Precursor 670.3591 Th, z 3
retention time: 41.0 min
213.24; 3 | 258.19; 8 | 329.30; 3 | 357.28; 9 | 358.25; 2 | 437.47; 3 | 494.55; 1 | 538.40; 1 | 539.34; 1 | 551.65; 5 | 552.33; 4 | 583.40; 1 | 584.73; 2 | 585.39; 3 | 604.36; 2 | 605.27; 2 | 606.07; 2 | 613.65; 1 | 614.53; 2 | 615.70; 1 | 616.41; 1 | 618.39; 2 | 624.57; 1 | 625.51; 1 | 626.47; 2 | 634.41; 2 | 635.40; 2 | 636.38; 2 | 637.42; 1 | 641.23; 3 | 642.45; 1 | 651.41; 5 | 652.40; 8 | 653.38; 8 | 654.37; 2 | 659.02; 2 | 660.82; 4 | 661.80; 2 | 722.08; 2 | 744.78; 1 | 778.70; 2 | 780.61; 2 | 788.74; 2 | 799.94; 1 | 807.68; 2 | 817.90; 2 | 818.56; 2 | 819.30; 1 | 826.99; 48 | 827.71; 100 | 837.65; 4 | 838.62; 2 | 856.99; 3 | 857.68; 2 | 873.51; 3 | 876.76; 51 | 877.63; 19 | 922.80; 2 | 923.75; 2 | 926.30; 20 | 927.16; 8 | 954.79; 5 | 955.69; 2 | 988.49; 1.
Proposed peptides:
  TGVVPILVELDGDVNGHKF (firm)
PTMs: none
Formula: C91H145N23O28
Calculated monoisotopic mass: 2008.0629 Da
Precursor mass error: -3.7 ppm
Intensity explained: 38%
Backbone bonds with an ion: 5 of 18
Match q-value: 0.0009
From protein: Green fluorescent protein (GFP, P42212)
Protein's organism: Aequorea victoria
Fragment assignments: 873.51 y8, 826.99 y15^2+, 876.76 y16^2+, 926.30 y17^2+, 954.79 y18^2+, 258.19 b3, 357.28 b4, 585.39 y5-17, 329.30 a4, 358.25 b4 isotope

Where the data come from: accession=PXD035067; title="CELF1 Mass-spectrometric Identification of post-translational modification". The sample derives from Homo sapiens. The study asks how phosphorylation controls the stability of the RNA-binding protein CELF1 during epithelial-to-mesenchymal transition of breast epithelial cells. GFP-tagged CELF1 was expressed in MCF-10A cells treated with TGF-beta and the proteasome inhibitor MG-132, pulled down with GFP-trap, gel-purified and digested separately with trypsin or chymotrypsin to map post-translational modification sites. Sample details: strain: MCF-10A; material: cells, GFP-CELF1 immunoprecipitate gel band; genotype: overexpression of GFP-tagged wild-type CELF1; extract: chymotrypsin digest. The protease here was chymotrypsin. Spectra were recorded on Orbitrap Fusion Lumos using CID fragmentation. Fragment m/z values are accurate only to about 0.5.